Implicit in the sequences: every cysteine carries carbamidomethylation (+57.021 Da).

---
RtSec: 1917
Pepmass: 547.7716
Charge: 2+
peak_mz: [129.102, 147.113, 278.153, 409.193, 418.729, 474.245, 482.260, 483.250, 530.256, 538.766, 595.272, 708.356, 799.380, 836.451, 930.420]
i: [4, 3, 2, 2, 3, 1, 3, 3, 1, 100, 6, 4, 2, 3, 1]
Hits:
#1 EEKIWMMK (prob. 99%)
Modified residues: none | Matched intensity: 99% | Residues the ladder does not order: none
Annotation: y1-H2O+ (129.102), y1+ (147.113), y2+ (278.153), y3+ (409.193), y6++ (418.729), y7-H2O++ (474.245), b4-H2O+ (482.260), y7++ (483.250), prec-H2O++ (538.766), y4+ (595.272), y5+ (708.356), b6-H2O+ (799.380), y6+ (836.451), b7-H2O+ (930.420)

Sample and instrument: Sample details: run type: standard. The spectra were recorded with HCD fragmentation. No biological sample was used; the peptides were synthesised.